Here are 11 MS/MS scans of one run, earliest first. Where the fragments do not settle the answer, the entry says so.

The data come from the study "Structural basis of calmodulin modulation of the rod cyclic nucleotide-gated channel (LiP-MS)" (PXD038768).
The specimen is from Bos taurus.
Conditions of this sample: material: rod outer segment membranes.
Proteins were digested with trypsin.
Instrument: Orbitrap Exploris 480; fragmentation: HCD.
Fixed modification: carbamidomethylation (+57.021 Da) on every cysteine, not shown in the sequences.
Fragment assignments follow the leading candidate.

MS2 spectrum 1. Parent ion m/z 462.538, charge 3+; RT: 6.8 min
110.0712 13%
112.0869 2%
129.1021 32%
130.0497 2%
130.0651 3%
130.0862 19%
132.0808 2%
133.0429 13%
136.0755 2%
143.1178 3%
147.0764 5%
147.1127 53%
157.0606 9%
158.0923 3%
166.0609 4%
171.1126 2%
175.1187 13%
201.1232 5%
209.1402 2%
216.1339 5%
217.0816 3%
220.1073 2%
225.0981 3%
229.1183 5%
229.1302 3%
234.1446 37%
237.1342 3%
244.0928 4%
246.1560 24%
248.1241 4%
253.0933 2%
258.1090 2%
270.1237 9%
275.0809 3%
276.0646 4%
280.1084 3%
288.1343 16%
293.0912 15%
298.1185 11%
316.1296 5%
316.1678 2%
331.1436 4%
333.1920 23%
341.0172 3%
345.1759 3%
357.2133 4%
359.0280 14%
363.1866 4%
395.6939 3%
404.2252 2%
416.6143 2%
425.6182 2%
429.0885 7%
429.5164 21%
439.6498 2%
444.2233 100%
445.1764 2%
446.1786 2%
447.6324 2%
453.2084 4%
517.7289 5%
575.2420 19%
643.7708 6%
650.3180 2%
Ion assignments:
175.1187	y1+ +R
404.2252	y3+ +QT
395.6939	y6++ +RDD
453.2084	y7++ +D
517.7289	y8++ +E
575.2420	y9++ +D
643.7708	y10++ +H
429.5164	y10+++
237.1342	b2+ +VH
158.0923	y1-NH3+
209.1402	a2+
110.0712	immonium H
112.0869	immonium R-NH3
Likeliest peptide: VHDEDRDDQTR (90%)
Modified residues: none
Elemental formula: C53H84N20O24
Calculated mass: 1384.5967 Da
Observed mass: 1384.592 Da

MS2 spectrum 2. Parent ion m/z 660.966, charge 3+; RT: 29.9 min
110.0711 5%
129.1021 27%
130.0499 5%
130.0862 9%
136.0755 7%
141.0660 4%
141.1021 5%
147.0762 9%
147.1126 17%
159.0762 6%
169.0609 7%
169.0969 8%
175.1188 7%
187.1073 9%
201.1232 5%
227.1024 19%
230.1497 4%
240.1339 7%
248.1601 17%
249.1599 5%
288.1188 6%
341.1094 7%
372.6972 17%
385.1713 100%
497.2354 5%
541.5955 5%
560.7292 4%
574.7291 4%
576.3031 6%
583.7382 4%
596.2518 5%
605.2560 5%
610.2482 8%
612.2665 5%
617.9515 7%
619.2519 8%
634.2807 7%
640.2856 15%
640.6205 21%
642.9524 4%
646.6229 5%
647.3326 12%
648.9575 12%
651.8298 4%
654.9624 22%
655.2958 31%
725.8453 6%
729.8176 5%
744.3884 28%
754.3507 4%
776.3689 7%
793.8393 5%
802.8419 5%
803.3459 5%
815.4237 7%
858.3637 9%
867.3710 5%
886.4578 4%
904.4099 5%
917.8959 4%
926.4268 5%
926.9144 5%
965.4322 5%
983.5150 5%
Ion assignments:
147.1126	y1+ +K
248.1601	y2+ +T
576.3031	y5+ +AQE
647.3326	y6+ +A
744.3884	y7+ +P
372.6972	y7++
815.4237	y8+ +A
886.4578	y9+ +A
983.5150	y10+ +P
725.8453	y14++
776.3689	y15++ +T
926.4268	y19++
617.9515	y19+++
583.7382	b12++
619.2519	b13++ +A
802.8419	b17++
867.3710	b18++ +E
917.8959	b19++ +T
129.1021	y1-H2O+
130.0862	y1-NH3+
230.1497	y2-H2O+
169.0609	b2-H2O+
341.1094	b4-H2O+
574.7291	b12-H2O++
610.2482	b13-H2O++
729.8176	b16-H2O++
793.8393	b17-H2O++
858.3637	b18-H2O++
159.0762	a2+
654.9624	parent-H2O+++
655.2958	parent-NH3+++
141.1021	int AP-CO
169.0969	int AP
240.1339	int APA
288.1188	int DAT
497.2354	int PAAQE
803.3459	b17++ isotope
Likeliest peptide: EGGDATKTEAPAAPAAQETK with a calcium ion in place of two protons (+37.947 Da); the site is not settled (90%)
Observed mass: 1979.876 Da

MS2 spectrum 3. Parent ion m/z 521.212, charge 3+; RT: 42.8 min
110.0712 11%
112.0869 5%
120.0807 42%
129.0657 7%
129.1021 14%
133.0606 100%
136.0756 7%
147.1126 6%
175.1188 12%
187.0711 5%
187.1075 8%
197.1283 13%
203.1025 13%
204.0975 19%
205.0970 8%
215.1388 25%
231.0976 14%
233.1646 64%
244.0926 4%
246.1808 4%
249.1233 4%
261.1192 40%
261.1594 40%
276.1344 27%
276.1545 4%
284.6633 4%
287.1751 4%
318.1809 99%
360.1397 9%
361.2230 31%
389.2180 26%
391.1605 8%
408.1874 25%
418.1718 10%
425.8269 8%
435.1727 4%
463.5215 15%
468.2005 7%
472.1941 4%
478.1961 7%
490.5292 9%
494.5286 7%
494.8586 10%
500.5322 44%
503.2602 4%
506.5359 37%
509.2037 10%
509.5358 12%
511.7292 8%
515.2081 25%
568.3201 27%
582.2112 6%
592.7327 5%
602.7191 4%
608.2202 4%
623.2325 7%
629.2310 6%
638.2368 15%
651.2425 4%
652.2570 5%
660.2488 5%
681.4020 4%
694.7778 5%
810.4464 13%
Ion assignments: no ion series assigned
Likeliest peptide: none found
Observed mass: 1560.614 Da

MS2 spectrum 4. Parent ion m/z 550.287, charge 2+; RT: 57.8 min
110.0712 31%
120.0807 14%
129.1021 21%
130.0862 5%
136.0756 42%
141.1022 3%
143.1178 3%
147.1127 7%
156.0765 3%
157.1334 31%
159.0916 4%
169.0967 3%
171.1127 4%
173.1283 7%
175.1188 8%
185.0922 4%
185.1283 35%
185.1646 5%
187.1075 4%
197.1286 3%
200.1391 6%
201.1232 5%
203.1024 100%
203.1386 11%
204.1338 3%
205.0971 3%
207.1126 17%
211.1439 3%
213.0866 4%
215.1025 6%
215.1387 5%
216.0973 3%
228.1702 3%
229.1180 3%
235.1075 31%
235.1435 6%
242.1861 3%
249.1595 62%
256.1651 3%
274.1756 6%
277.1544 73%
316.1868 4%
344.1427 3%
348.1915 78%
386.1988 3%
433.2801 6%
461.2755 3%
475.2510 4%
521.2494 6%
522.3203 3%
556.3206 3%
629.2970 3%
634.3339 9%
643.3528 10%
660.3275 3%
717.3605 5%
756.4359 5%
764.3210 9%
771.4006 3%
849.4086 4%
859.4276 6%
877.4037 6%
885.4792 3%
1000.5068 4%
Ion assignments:
175.1188	y1+ +R
556.3206	y5+
643.3528	y6+ +S
756.4359	y7+ +L
885.4792	y8+ +E
1000.5068	y9+ +D
215.1025	b2+ +VD
344.1427	b3+ +E
187.1075	a2+
Likeliest peptide: VDELSLNPGR (80%)
Observed mass: 1098.559 Da

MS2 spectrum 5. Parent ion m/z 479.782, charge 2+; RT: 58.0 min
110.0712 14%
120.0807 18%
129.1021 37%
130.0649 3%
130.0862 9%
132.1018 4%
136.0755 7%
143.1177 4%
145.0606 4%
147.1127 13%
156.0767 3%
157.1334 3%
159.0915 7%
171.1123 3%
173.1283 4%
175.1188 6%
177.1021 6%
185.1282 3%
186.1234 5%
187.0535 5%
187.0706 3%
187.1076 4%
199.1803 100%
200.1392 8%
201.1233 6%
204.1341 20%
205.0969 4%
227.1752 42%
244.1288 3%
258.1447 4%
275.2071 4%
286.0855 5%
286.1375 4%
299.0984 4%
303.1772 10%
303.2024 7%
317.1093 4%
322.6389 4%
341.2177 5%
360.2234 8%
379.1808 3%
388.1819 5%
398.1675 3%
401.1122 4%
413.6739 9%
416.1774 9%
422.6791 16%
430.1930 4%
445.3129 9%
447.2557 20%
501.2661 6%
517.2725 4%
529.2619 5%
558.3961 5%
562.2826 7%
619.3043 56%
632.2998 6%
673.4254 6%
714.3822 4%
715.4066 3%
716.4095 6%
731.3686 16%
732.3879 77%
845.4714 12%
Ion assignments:
147.1127	y1+ +K
204.1341	y2+ +G
303.2024	y3+ +V
360.2234	y4+ +G
447.2557	y5+ +S
562.2826	y6+ +D
619.3043	y7+ +G
732.3879	y8+ +L
845.4714	y9+ +I
227.1752	b2+ +II
129.1021	y1-H2O+
130.0862	y1-NH3+
186.1234	y2-H2O+
187.1076	y2-NH3+
714.3822	y8-H2O+
199.1803	a2+
143.1177	int LG-CO
145.0606	int SG
171.1123	int LG
244.1288	int SGV
286.1375	int LGD
317.1093	int GDSG
Likeliest peptide: IILGDSGVGK (35%); else LLIGDSGVGK (30%); else LIIGDSGVGK (30%)
I/L variants: identical fragment masses.
Observed mass: 957.549 Da

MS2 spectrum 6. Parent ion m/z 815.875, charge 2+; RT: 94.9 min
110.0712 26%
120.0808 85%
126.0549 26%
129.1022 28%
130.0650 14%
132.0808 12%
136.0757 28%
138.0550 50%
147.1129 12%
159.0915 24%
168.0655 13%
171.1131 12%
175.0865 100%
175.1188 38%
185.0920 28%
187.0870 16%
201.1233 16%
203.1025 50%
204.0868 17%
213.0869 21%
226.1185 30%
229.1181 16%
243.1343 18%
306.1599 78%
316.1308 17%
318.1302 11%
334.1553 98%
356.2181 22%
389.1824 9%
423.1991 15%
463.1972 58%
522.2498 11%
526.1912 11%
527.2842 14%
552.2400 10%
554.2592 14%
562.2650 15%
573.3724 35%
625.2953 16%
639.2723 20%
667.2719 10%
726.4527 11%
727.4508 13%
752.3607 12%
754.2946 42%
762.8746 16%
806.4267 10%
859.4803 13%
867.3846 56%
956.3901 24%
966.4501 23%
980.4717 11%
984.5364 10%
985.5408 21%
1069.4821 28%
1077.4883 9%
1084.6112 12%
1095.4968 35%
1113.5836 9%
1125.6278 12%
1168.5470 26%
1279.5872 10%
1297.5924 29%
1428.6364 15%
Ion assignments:
203.1025	y2+ +PS
318.1302	y3+ +D
625.2953	y6+ +HGI
956.3901	y9+ +SDE
1069.4821	y10+ +I
1168.5470	y11+ +V
1297.5924	y12+ +E
334.1553	b2+ +FW
463.1972	b3+ +E
562.2650	b4+ +V
1428.6364	b12+
185.0920	y2-H2O+
1279.5872	y12-H2O+
306.1599	a2+
423.1991	int HGID
110.0712	immonium H
120.0808	immonium F
159.0915	immonium W
Likeliest peptide: FWEVISDEHGIDPS (99%)
Modified residues: none
Elemental formula: C74H103N17O25
Calculated mass: 1629.7311 Da
Observed mass: 1629.735 Da

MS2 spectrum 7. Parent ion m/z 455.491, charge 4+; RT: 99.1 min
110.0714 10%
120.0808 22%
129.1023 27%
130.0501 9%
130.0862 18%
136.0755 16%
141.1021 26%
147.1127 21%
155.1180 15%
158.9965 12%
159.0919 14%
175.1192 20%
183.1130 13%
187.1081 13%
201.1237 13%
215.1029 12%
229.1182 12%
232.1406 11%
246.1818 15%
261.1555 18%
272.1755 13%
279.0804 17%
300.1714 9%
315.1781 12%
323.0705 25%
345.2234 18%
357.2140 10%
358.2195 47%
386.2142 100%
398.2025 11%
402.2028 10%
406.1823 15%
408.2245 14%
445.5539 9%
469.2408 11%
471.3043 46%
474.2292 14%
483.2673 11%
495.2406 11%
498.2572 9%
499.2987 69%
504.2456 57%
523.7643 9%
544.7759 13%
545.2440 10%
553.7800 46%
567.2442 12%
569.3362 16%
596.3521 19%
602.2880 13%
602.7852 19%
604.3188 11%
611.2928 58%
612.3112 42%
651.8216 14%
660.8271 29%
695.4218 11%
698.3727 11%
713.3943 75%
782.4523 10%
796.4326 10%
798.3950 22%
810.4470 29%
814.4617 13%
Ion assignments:
175.1192	y1+ +R
232.1406	y2+ +G
345.2234	y3+ +L
406.1823	y7++
504.2456	y9++ +PV
553.7800	y10++ +V
611.2928	y11++ +D
660.8271	y12++ +V
315.1781	b3+ +RTG
386.2142	b4+ +A
499.2987	b5+ +I
713.3943	b7+ +VD
569.3362	y5-H2O+
495.2406	y9-H2O++
544.7759	y10-H2O++
602.2880	y11-H2O++
602.7852	y11-NH3++
651.8216	y12-H2O++
358.2195	a4+
471.3043	a5+
187.1081	int VD-CO
215.1029	int VD
Likeliest peptide: RTGAIVDVPVGEELLGR + a potassium ion in place of a proton (+37.956 Da) (site open) (90%)
Observed mass: 1817.935 Da

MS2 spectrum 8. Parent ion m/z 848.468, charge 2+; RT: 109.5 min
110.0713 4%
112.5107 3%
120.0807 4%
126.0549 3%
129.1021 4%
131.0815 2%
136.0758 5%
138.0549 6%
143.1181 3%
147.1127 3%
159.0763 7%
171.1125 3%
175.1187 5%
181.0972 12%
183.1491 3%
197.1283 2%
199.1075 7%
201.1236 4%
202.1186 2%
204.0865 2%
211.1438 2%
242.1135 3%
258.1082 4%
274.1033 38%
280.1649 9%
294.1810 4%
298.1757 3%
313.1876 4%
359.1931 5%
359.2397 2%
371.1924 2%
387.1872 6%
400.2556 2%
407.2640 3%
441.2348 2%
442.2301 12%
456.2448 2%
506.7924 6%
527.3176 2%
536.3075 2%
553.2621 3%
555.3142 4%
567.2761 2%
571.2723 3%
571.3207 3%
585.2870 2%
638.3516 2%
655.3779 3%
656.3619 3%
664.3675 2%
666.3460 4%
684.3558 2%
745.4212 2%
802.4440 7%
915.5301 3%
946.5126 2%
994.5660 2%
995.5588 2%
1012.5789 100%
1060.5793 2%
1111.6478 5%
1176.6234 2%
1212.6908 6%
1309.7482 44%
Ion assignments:
175.1187	y1+ +R
359.2397	y3+ +AI
745.4212	y7+
802.4440	y8+ +G
915.5301	y9+ +L
1012.5789	y10+ +P
506.7924	y10++
1111.6478	y11+ +V
1212.6908	y12+ +T
1309.7482	y13+ +P
655.3779	y13++
159.0763	b2+ +SA
274.1033	b3+ +D
387.1872	b4+ +L
585.2870	b6+ +PT
684.3558	b7+ +V
994.5660	y10-H2O+
995.5588	y10-NH3+
567.2761	b6-H2O+
666.3460	b7-H2O+
131.0815	a2+
359.1931	a4+
656.3619	a7+
143.1181	int LG-CO
171.1125	int LG
181.0972	int PT-H2O
183.1491	int LP-CO
197.1283	int VP
199.1075	int PT
201.1236	int TV
211.1438	int LP
280.1649	int PTV-H2O
298.1757	int PTV
371.1924	int AVEA
Likeliest peptide: SADLPTVPLGSAVEAIR (99%)
Modified residues: none
Elemental formula: C74H126N20O25
Calculated mass: 1694.9203 Da
Observed mass: 1694.921 Da

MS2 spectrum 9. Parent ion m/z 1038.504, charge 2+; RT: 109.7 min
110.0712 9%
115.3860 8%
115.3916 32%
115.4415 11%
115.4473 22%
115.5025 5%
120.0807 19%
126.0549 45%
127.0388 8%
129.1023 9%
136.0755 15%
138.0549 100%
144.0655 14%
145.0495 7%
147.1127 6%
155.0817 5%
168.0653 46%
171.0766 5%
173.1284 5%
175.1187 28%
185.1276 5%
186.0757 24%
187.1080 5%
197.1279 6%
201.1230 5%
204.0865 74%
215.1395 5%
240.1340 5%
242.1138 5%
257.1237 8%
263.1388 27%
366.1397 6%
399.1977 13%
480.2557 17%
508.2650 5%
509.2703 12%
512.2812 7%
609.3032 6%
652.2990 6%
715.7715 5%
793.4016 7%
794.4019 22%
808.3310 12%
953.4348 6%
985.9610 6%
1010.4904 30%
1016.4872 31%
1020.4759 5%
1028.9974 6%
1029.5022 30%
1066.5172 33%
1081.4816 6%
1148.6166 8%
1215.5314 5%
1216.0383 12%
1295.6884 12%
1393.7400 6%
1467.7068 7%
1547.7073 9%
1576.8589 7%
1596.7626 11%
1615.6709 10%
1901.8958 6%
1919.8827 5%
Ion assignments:
175.1187	y1+ +R
480.2557	y4+ +SFA
609.3032	y5+ +E
953.4348	y8+ +TNE
1066.5172	y9+ +I
257.1237	b3+ +GAQ
399.1977	b5+ +AA
512.2812	b6+ +I
1010.4904	b10+
1467.7068	b14+
1596.7626	b15+ +E
1901.8958	b18+ +SFA
1547.7073	y13-NH3+
1029.5022	parent-H2O++
120.0807	immonium F
136.0755	immonium Y
Likeliest peptide: GAQAAIVVYDITNEESFAR, carrying a sodium ion in place of a proton (+21.982 Da) at an undetermined site (40%)
Observed mass: 2074.993 Da

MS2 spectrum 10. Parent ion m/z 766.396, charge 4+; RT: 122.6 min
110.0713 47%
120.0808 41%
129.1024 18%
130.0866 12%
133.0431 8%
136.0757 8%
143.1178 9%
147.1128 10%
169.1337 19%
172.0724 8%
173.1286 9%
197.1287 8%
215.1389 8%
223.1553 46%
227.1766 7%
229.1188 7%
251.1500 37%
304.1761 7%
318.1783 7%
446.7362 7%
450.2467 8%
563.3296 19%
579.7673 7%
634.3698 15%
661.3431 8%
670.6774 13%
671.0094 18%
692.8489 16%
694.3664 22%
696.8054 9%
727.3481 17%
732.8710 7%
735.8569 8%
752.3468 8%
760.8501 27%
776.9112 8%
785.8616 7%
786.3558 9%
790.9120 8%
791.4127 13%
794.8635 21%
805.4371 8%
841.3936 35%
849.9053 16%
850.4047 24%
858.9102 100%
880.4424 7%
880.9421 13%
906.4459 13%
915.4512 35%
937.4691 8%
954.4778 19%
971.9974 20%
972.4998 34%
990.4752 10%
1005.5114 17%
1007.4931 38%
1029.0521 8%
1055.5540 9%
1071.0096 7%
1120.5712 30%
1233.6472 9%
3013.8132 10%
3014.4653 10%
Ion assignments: no ion series assigned
Likeliest peptide: unidentified
Observed mass: 3061.555 Da

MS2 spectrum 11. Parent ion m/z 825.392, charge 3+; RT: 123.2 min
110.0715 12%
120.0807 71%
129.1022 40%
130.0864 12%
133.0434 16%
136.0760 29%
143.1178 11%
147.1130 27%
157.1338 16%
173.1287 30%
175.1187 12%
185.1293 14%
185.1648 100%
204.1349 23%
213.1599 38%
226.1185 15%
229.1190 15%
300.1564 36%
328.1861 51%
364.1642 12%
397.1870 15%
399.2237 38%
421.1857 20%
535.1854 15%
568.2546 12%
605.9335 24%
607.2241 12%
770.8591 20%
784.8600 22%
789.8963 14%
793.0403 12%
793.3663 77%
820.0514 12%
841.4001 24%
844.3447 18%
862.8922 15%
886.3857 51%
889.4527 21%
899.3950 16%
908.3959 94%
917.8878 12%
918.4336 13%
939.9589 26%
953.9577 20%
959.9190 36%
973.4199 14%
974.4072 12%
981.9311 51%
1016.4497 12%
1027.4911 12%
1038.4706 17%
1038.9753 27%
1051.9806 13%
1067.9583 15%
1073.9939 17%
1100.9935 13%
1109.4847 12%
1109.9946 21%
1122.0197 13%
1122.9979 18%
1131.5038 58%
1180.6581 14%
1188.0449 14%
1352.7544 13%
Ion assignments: no ion series assigned
Likeliest peptide: unknown
Observed mass: 2473.154 Da